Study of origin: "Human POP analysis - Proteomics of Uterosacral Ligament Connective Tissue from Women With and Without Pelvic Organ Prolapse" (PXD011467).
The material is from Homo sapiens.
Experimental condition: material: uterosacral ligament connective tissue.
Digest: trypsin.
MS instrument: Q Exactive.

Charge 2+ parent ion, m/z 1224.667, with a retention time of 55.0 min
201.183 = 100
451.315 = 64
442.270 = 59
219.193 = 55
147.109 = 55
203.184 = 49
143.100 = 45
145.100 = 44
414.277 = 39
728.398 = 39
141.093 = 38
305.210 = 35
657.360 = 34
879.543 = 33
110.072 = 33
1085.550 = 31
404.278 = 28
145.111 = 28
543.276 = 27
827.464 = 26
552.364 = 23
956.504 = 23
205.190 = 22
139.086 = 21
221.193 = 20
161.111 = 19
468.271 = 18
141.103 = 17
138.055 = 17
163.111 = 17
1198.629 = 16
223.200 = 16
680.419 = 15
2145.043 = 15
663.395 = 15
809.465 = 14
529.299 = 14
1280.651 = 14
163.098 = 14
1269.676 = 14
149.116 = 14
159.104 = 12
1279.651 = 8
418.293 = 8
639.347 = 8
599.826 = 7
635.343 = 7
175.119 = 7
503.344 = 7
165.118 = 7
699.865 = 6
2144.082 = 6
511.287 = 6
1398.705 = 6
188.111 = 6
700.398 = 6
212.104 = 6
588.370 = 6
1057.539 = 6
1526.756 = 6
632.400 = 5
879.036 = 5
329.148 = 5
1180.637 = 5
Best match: [iTRAQ8plex]-HSQAVEELAEQLEQTK[iTRAQ8plex]
Confidence: almost certain, 99%
Matched intensity: 40%; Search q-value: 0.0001; Protein: Myosin-9 (MYH9, P35579); Position in protein: 1194-1209; Measured neutral mass: 2447.319 Da; Residues the ladder does not order: none
Assigned peaks:
201.183 = 100 "n/a"
451.315 = 64 "y1"
442.270 = 59 "b1"
219.193 = 55 "n/a"
147.109 = 55 "n/a"
203.184 = 49 "n/a"
143.100 = 45 "n/a"
145.100 = 44 "n/a"
414.277 = 39 "a1"
728.398 = 39 "b4"
141.093 = 38 "n/a"
305.210 = 35 "whole tag"
657.360 = 34 "b3"
879.543 = 33 "n/a"
110.072 = 33 "immonium H"
1085.550 = 31 "b7"
404.278 = 28 "n/a"
145.111 = 28 "n/a"
543.276 = 27 "n/a"
827.464 = 26 "b5"
552.364 = 23 "y2"
956.504 = 23 "b6"
205.190 = 22 "n/a"
139.086 = 21 "n/a"
221.193 = 20 "n/a"
161.111 = 19 "n/a"
468.271 = 18 "n/a"
141.103 = 17 "n/a"
138.055 = 17 "n/a"
163.111 = 17 "n/a"
1198.629 = 16 "b8"
223.200 = 16 "n/a"
680.419 = 15 "y3"
2145.043 = 15 "n/a"
663.395 = 15 "y3-NH3"
809.465 = 14 "y4"
529.299 = 14 "b2"
1280.651 = 14 "n/a"
163.098 = 14 "n/a"
1269.676 = 14 "b9"
149.116 = 14 "n/a"
159.104 = 12 "n/a"
1279.651 = 8 "n/a"
418.293 = 8 "n/a"
639.347 = 8 "b3-H2O"
599.826 = 7 "b8++"
635.343 = 7 "b9++"
175.119 = 7 "n/a"
503.344 = 7 "n/a"
165.118 = 7 "n/a"
699.865 = 6 "b10++"
2144.082 = 6 "n/a"
511.287 = 6 "b2-H2O"
1398.705 = 6 "b10"
188.111 = 6 "n/a"
700.398 = 6 "a4"
212.104 = 6 "n/a"
588.370 = 6 "n/a"
1057.539 = 6 "n/a"
1526.756 = 6 "b11"
632.400 = 5 "n/a"
879.036 = 5 "n/a"
329.148 = 5 "n/a"
1180.637 = 5 "b8-H2O"